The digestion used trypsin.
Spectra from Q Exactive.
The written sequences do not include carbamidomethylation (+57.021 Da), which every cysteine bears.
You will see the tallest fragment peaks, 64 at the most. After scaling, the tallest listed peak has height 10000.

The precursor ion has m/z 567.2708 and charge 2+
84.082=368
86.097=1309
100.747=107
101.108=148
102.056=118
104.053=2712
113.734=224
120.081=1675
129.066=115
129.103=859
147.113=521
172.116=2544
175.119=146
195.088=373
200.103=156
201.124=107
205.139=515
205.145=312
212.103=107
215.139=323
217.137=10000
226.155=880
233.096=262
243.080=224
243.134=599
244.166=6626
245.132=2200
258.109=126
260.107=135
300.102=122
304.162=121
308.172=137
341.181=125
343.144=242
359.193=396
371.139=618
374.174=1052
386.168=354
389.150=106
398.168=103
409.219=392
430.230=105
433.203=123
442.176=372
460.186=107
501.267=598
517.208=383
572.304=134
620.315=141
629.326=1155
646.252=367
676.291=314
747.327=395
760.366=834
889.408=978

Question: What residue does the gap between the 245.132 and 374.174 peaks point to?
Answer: The gap amounts to 129.042; the matching residue is glutamate (E) at residue mass 129.043.

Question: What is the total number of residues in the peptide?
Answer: 11 residues in total.

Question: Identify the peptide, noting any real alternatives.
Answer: MIEMGAAADPK
Assignment confidence: very strong, 99%

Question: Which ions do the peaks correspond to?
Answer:
imm(K-NH3): 84.082
imm(L/I): 86.097
imm(K): 101.108
imm(E): 102.056
imm(M): 104.053
GA internal: 129.066
y1-H2O: 129.103
y1: 147.113
GAA internal: 200.103
IE-CO internal: 215.139
a2: 217.137
y2-H2O: 226.155
IE internal: 243.134
y2: 244.166
b2: 245.132
AAD internal: 258.109
MGA internal: 260.107
y3-H2O: 341.181
y3: 359.193
b3: 374.174
EMGA internal: 389.150
y4: 430.230
y5: 501.267
y6: 572.304
y7: 629.326
y8: 760.366
y9: 889.408

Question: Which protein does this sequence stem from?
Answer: non-specific serine/threonine protein kinase (AK812_SmicGene21304, A0A1Q9DMQ7, Symbiodinium microadriaticum), residues 646 to 656; the same sequence is also encoded elsewhere (other genes: 7).

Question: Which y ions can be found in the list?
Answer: y1, y2, y3, y4, y5, y6, y7, y8 and y9.